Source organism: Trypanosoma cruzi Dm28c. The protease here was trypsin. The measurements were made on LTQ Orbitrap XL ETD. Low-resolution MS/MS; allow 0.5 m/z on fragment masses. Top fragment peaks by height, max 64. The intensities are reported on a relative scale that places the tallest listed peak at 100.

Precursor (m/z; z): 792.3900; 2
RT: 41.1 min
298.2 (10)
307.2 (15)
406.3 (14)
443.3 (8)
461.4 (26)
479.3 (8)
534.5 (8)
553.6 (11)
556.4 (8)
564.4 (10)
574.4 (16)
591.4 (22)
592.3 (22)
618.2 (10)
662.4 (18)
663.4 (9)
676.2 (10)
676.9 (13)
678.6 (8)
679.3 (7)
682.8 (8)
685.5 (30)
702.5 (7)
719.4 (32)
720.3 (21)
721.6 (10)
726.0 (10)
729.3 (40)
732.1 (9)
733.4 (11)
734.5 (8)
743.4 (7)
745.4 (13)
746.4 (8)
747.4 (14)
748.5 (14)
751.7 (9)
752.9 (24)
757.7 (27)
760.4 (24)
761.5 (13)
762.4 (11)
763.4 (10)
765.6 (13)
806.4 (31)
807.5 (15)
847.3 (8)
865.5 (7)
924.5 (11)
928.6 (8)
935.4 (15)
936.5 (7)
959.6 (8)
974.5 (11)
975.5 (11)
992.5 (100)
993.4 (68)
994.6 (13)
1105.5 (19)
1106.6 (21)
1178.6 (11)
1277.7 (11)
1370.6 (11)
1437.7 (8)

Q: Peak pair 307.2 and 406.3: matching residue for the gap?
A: The gap amounts to 99.1; the matching residue is valine (V) at residue mass 99.1.

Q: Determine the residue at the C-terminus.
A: Lysine [K].

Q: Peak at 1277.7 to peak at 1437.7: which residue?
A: Peak-to-peak difference 160.0; matches cysteine (C) with carbamidomethylation, residue mass 160.0.

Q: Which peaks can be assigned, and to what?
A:
  298.2 b3-H2O
  307.2 y2
  406.3 y3
  479.3 b4
  553.6 y11²⁺
  564.4 a5
  574.4 b5-H2O
  591.4 y5
  592.3 b5
  662.4 y6
  663.4 y6 iso1
  685.5 y13²⁺
  702.5 y7-NH3
  719.4 y7
  760.4 b7-H2O
  761.5 b7-H2O iso1
  806.4 y8
  807.5 y8 iso1
  847.3 b8-H2O
  865.5 b8
  935.4 y9
  936.5 y9 iso1
  992.5 y10
  1105.5 y11
  1178.6 b12
  1277.7 b13
  1437.7 b14

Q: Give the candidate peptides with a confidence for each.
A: TITYIGESGAGQVC[+57.0215]K
Probability: 0.99
Not ruled out: n/a

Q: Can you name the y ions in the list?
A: y2, y3, y5, y6, y7, y8, y9, y10, y11 and y13.

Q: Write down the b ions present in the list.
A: b4, b5, b8, b12, b13 and b14.